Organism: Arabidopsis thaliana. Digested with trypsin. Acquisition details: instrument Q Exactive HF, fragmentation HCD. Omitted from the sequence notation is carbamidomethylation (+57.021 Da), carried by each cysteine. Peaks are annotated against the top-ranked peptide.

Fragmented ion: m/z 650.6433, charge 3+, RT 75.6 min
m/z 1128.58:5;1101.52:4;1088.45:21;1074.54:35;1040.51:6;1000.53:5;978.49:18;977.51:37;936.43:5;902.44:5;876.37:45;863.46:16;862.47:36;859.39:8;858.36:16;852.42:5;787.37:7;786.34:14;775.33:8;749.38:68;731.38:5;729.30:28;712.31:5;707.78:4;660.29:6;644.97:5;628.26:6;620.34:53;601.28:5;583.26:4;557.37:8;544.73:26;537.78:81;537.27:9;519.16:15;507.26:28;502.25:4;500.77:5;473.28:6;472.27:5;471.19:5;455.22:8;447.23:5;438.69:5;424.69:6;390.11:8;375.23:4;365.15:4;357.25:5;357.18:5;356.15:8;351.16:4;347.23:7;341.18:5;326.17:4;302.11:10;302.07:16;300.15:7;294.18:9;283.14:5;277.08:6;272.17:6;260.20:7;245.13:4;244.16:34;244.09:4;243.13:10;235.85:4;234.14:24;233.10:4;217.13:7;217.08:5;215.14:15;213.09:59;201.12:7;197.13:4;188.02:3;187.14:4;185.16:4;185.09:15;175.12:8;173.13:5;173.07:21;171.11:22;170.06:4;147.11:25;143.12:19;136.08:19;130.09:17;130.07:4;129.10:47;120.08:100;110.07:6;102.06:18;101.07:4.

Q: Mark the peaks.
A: {"147.11": "y1 +K", "234.14": "y2 +S", "347.23": "y3 +L", "507.26": "y4 +C", "620.34": "y5 +I", "749.38": "y6 +E", "862.47": "y7 +L", "977.51": "y8 +D", "1074.54": "y9 +P", "537.78": "y9 2+", "245.13": "b2 +FP", "660.29": "b6", "775.33": "b7 +D", "876.37": "b8 +T", "438.69": "b8 2+", "1088.45": "b10 +PD", "544.73": "b10 2+", "601.28": "b11 2+ +L", "129.10": "y1-H2O", "130.09": "y1-NH3", "731.38": "y6-H2O", "787.37": "y14-NH3 2+", "858.36": "b8-H2O", "217.13": "a2", "644.97": "p-NH3 3+", "173.13": "internal LS-CO", "185.09": "internal PD-CO", "201.12": "internal LS", "213.09": "internal PD", "215.14": "internal LE-CO", "217.08": "internal DT", "243.13": "internal LE", "326.17": "internal PDL", "341.18": "internal PDK", "455.22": "internal PDLE", "628.26": "internal PDKGDD", "102.06": "E immonium", "120.08": "F immonium"}

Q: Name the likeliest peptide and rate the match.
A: {"FPDKGDDTPDLEICLSK": 0.99}

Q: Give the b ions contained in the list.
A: b2, b6, b7, b8, b10 and b11.